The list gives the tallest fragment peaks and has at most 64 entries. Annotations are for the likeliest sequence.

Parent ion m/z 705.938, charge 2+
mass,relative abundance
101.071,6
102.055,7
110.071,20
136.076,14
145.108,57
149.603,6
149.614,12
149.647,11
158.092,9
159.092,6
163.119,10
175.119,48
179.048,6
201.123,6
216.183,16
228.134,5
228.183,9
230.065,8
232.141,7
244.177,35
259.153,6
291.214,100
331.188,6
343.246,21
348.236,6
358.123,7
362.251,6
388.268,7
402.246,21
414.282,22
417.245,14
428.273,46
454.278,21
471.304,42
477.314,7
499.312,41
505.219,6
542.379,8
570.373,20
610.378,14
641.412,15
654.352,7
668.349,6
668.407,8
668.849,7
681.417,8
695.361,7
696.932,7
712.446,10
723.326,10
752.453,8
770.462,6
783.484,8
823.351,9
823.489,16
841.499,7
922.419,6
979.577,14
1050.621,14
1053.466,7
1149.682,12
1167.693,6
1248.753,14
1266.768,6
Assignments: 291.214 -> y1+ +K(itraq4), 428.273 -> y2+ +H, 770.462 -> y6+, 841.499 -> y7+ +A, 1167.693 -> y11+, 244.177 -> b1+ +(itraq4)-V, 343.246 -> b2+ +V, 414.282 -> b3+ +A, 471.304 -> b4+ +G, 570.373 -> b5+ +V, 641.412 -> b6+ +A, 752.453 -> y6-H2O+, 823.489 -> y7-H2O+, 979.577 -> y9-H2O+, 1050.621 -> y10-H2O+, 1149.682 -> y11-H2O+, 216.183 -> a1+, 542.379 -> a5+, 696.932 -> p-H2O++, 228.134 -> internal VAG, 110.071 -> H immonium, 145.108 -> tag ion
Ranked matches: {"(itraq4)-VVAGVATALGHK(itraq4)": 0.98}
Calculated mass: 1409.8598 Da
Share of listed intensity explained: 53%
Protein match: Beta-globin (Hbbt1, A8DUP7)
Residues: 134-145
Organism: Mus musculus
Stretches of unproven order: T7-G10

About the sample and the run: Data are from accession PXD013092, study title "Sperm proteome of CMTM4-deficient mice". The origin of the sample is Mus musculus. The sample was digested using trypsin. For these measurements the instrument was Q Exactive.